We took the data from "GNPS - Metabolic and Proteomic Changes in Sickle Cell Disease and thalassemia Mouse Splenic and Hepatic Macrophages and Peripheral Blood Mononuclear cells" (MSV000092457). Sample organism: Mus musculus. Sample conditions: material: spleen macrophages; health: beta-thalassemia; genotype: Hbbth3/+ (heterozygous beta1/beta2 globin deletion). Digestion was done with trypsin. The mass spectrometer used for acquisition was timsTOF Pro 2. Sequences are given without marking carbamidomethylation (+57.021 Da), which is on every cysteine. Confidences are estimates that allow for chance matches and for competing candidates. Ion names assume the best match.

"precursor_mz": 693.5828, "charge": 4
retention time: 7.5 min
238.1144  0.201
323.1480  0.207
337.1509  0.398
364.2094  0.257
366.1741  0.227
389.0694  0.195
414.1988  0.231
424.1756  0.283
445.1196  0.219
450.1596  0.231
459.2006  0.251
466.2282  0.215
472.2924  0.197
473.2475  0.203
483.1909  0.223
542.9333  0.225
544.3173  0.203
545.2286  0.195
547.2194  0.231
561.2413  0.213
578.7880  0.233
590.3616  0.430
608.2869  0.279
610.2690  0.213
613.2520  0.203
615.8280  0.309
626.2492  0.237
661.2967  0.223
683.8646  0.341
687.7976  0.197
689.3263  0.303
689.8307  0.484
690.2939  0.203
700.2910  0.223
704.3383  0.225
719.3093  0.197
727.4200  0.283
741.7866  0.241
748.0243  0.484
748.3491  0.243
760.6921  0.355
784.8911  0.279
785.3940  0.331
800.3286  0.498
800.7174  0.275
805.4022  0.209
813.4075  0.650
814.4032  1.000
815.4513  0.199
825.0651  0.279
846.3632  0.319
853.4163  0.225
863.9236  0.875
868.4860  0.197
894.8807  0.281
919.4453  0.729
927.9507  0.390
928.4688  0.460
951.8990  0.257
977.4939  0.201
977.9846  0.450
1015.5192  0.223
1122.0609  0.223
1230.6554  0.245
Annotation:
y5	590.36
y6 +H	727.42
y6++	364.21
y12++	683.86
y14++ +SD	784.89
y15++ +G	813.41
y16++ +T	863.92
y17++ +Q	927.95
y18++ +V	977.49
y20+++ +CQ	748.02
y22+++ +SA	800.72
b7	690.29
y17-NH3++	919.45
b8-H2O	800.33
prec-NH3++++	689.33
int ACQV	459.20
y14++ iso1	785.39
Sequences that fit:
1) QATASACQVQTGSDHKDTASHSSLKR (prob. 0.90)
PTMs: only the fixed ones | Formula: C110H183N39O43S | Monoisotopic mass: 2770.3053 Da | Share of listed intensity explained: 35% | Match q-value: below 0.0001 | Protein match: ARF GTPase-activating protein GIT2 (Git2, Q9JLQ2) | Location: 427-452 | Taxon: Mus musculus | Observed mass: 2770.302 Da